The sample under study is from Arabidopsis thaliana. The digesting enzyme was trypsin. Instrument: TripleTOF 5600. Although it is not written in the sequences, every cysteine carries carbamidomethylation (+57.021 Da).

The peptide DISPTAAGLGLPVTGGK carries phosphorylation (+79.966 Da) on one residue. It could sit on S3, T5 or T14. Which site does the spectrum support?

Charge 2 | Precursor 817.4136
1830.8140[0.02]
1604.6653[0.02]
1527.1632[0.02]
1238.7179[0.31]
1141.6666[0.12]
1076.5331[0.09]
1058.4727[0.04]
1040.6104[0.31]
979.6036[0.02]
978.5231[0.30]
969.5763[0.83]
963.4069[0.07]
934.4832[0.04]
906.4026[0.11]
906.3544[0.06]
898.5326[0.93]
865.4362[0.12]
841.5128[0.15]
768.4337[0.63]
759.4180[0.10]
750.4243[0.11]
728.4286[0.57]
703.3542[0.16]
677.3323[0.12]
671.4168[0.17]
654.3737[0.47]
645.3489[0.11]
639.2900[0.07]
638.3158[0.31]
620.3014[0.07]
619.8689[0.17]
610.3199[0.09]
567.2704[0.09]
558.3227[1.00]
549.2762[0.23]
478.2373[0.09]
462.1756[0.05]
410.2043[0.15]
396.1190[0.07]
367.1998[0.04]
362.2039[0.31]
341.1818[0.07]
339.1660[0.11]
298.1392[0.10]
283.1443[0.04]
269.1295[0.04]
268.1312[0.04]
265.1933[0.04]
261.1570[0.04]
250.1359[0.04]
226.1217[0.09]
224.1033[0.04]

The peptide is DIS[+79.9663]PTAAGLGLPVTGGK, with the modification on S3. Compatible with y14++ at 619.8689, y13+ at 1141.6666 and y14+ at 1238.7179: S3. Not compatible: T5. It is S3, and not T14, that fits y6+ at 558.3227, y10+ at 898.5326 and y11+ at 969.5763.

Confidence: 0.99
Fragment annotation: 558.3227 [y6+], 898.5326 [y10+], 969.5763 [y11+], 768.4337 [precursor-H3PO4++], 728.4286 [y8+], 654.3737 [y7-NH3+], 638.3158 [b7-H3PO4+], 362.2039 [y4+], 1040.6104 [y12+], 1238.7179 [y14+], 978.5231 [b11-H3PO4+], 671.4168 [y7+], 619.8689 [y14++], 703.3542 [y15++], 841.5128 [y9+], 865.4362 [b10-H3PO4+], 1141.6666 [y13+], 906.4026 [b9+], 298.1392 [b3-H3PO4+], 567.2704 [b6-H3PO4+], 963.4069 [b10+], 341.1818 [internal PTAA], 396.1190 [b3+], 261.1570 [y3+], 1058.4727 [b11-H2O+]